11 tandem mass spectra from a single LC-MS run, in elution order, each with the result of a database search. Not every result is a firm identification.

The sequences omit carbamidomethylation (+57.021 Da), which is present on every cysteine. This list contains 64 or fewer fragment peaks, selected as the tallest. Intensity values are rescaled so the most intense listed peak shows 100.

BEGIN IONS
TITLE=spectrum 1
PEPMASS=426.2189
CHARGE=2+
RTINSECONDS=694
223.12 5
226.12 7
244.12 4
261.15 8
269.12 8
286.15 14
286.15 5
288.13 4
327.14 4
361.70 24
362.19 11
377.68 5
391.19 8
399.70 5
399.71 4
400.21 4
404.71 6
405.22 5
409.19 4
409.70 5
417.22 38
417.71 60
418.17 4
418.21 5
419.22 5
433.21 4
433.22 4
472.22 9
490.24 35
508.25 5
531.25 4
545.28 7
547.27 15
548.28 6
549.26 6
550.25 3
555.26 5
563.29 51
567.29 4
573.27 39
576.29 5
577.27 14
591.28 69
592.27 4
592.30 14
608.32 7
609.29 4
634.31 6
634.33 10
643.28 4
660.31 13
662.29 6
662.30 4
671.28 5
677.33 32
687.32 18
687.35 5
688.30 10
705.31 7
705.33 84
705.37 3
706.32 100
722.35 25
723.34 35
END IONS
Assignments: y2 at 261.15, b2-NH3 at 269.12, b2 at 286.15, y6(2+) at 361.70, a3 at 405.22, precursor-H2O(2+) at 417.22, precursor-NH3(2+) at 417.71, y4 at 419.22, b3 at 433.22, b4 at 490.24, y5-H2O at 548.28, y5-NH3 at 549.26, a5 at 563.29, b5-H2O at 573.27, b5 at 591.28, a6 at 677.33, b6-H2O at 687.32, b6-NH3 at 688.30, b6 at 705.33, y6-NH3 at 705.37
Top hit: ERFGTNK (0.80)
Precursor neutral mass: 850.423 Da

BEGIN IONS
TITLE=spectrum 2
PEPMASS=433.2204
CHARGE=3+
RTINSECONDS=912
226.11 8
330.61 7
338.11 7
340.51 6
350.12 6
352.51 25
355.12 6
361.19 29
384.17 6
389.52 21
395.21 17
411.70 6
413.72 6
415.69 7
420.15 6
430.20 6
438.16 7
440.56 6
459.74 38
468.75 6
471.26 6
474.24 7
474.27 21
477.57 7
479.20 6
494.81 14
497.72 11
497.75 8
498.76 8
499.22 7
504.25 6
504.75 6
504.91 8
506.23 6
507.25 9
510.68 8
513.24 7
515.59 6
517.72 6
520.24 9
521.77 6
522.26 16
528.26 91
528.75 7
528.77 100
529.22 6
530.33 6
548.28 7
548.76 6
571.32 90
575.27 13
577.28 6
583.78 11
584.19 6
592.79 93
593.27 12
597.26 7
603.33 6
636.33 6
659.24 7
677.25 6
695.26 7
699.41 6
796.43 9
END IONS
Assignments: y8(3+) at 352.51, y6(2+) at 395.21, y7(2+) at 459.74, b8(2+) at 497.75, y4 at 520.24, y8(2+) at 528.26, y8(2+) M+1 at 528.77, y9-H2O(2+) at 583.78, y9(2+) at 592.79
Top hit: LEHERLESER (0.90)
Mods: none | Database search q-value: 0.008 | Precursor neutral mass: 1296.639 Da

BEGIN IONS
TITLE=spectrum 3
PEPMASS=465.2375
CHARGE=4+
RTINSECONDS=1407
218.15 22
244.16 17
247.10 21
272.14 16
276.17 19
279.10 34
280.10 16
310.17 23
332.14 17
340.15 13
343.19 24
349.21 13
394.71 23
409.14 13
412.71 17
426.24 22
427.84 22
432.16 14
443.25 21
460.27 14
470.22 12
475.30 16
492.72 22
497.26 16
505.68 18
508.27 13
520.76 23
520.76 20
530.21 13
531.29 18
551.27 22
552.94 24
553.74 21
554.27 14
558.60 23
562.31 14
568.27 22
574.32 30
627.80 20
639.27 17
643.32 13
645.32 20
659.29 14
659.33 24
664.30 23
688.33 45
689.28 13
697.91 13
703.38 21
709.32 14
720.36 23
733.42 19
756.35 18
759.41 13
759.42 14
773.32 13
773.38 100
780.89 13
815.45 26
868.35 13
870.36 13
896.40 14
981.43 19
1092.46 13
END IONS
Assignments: no ion series assigned
Top hit: not identified
Precursor neutral mass: 1856.921 Da

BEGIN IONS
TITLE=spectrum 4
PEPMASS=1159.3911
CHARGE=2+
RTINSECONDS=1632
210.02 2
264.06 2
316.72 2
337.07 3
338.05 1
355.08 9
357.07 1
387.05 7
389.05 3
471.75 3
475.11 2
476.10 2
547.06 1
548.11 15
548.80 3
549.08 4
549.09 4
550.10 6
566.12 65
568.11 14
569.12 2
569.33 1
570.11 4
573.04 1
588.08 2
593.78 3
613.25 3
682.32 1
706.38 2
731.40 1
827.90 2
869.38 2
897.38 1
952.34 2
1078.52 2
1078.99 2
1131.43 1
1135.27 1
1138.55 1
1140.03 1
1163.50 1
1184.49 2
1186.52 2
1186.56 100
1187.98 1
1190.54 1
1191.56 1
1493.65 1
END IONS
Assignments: no ion series assigned
Top hit: no reliable match
Precursor neutral mass: 2316.768 Da

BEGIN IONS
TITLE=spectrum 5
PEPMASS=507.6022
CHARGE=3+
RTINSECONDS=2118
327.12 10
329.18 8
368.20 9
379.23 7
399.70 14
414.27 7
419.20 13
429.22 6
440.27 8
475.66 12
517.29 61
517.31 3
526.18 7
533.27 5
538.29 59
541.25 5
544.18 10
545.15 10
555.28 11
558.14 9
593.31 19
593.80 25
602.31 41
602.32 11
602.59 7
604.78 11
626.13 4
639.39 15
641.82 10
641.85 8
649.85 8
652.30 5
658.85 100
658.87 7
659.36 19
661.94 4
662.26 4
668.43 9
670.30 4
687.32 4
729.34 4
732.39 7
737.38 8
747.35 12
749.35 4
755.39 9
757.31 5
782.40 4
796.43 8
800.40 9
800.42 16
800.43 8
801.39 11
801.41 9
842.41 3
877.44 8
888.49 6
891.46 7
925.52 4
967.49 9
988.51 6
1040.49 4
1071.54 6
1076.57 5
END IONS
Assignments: no ion series assigned
Top hit: unidentified
Precursor neutral mass: 1519.785 Da

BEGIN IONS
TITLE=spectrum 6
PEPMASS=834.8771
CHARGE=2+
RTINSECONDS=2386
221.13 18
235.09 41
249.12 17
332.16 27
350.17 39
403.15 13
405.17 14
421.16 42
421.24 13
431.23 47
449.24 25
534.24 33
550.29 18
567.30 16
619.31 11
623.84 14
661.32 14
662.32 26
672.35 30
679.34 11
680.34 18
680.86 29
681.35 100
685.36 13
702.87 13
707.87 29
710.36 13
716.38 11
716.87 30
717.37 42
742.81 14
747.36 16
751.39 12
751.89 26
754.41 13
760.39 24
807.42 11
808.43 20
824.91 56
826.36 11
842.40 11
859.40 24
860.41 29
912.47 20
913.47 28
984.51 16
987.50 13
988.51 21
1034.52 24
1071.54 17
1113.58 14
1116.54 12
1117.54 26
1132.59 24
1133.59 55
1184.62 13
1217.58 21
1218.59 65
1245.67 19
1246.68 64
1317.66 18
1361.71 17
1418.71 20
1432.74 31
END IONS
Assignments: y3 at 405.17, y5 at 619.31, y12(2+) at 742.81, y6 at 747.36, precursor-NH3(2+) at 826.36
Top hit: ALGMNCQFQTIDDR (0.50)
Precursor neutral mass: 1667.740 Da

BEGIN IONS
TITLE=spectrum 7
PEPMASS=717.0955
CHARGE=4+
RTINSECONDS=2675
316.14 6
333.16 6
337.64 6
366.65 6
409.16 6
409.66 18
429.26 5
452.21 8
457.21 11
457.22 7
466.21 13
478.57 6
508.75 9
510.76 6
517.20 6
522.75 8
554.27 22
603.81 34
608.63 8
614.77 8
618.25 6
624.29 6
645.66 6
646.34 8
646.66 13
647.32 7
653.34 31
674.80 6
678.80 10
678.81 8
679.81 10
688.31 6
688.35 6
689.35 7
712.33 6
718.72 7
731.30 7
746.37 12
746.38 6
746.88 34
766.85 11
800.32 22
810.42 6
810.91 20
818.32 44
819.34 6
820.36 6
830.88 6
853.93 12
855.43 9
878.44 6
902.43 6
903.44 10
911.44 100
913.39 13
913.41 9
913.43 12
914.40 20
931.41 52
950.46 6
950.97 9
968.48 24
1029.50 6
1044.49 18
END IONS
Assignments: no ion series assigned
Top hit: not identified
Precursor neutral mass: 2864.353 Da

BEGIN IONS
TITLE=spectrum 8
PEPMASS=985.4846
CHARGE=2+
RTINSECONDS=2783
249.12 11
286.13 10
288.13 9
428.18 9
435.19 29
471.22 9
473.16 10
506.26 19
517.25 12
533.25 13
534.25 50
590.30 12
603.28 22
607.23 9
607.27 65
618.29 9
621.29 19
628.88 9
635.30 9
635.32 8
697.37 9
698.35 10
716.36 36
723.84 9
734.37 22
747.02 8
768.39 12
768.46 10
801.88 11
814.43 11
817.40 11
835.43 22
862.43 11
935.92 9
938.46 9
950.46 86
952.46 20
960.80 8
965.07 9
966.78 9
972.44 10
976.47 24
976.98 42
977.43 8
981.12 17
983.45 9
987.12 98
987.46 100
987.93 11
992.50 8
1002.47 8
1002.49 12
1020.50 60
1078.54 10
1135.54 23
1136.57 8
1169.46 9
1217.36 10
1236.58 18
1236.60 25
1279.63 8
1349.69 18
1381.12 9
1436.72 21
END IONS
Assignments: no ion series assigned
Top hit: no peptide assigned
Precursor neutral mass: 1968.955 Da

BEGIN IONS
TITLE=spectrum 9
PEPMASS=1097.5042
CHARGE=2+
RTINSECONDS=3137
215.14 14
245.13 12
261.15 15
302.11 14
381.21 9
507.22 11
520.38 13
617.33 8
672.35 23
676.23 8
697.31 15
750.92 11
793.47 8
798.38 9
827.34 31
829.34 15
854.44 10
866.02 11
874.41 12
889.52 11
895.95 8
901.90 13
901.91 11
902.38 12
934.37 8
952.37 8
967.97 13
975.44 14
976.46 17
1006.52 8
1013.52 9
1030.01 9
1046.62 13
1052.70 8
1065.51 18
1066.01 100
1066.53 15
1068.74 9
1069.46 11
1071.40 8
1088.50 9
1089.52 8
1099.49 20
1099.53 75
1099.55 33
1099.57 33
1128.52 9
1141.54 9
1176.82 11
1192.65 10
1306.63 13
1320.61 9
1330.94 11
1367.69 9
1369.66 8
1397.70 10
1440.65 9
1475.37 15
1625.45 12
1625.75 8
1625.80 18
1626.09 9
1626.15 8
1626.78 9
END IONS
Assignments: b2 at 245.13, y6 at 827.34, b7 at 854.44, y15(2+) at 901.91, y16(2+) at 975.44, precursor-CH4SO(2+) at 1065.51, y8 at 1071.40, precursor-H2O(2+) at 1088.50
Top hit: LMFPVEHGVIEDWM(+15.99)AM(+15.99)EK (0.90)
Mods: oxidation on M14 and oxidation on M16 | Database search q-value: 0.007 | Precursor neutral mass: 2192.994 Da

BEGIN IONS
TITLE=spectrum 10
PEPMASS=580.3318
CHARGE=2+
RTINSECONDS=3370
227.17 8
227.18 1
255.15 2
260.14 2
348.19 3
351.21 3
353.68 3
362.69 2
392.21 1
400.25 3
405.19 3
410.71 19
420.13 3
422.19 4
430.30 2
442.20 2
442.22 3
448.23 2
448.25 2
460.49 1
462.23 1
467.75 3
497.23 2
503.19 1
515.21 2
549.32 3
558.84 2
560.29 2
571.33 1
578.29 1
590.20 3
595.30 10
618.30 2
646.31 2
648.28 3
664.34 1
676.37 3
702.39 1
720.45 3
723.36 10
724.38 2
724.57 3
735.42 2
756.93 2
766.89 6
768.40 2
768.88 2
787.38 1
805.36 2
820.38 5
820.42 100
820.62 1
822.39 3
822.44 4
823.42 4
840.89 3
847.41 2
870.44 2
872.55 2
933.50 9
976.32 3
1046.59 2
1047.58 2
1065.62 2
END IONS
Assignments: b2 at 227.17, y6(2+) at 410.71, y3 at 448.23, precursor-H2O(2+) at 571.33, y4 at 595.30, y5 at 723.36, y6 at 820.42, y7 at 933.50, y8 at 1046.59
Top hit: LLIPQFCLR (0.95)
Mods: only the fixed ones | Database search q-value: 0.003 | Precursor neutral mass: 1158.649 Da

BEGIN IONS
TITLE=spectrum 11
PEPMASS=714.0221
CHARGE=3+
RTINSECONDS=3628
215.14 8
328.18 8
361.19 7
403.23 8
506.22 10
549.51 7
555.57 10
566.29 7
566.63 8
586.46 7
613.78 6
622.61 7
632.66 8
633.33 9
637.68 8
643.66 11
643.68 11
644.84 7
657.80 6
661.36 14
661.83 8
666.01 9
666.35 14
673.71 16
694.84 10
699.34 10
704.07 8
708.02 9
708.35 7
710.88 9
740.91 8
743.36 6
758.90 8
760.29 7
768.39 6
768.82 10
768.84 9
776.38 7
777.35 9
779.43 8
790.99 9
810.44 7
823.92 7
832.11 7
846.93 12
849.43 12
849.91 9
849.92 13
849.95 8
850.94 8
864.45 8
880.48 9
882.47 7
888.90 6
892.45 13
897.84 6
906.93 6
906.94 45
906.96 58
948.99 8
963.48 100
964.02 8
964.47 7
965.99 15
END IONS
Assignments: b3 at 328.18, y5 at 666.35, precursor-H2O(3+) at 708.02, precursor-NH3(3+) at 708.35, y11(2+) at 710.88, y12-H2O(2+) at 758.90, y13(2+) at 849.43, y14(2+) at 906.94, y15(2+) at 963.48
Top hit: DVIDYNVHYLLEQYDIK (0.60)
Precursor neutral mass: 2139.044 Da

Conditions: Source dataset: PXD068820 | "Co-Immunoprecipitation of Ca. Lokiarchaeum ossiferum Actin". Origin (species): Candidatus Lokiarchaeum ossiferum. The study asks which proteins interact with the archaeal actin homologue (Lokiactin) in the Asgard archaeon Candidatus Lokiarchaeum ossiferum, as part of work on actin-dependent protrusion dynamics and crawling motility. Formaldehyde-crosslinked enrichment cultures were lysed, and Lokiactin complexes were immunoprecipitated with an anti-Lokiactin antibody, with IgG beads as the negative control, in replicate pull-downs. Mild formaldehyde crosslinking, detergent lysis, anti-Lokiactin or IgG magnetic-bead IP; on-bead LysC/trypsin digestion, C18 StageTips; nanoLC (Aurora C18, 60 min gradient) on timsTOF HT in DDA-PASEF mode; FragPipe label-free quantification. Experimental condition: material: formaldehyde-crosslinked cell lysate; treatment: anti-Lokiactin antibody pull-down; extract: immunoprecipitation, on-bead digest. For digestion, trypsin was used. The instrument used was timsTOF HT.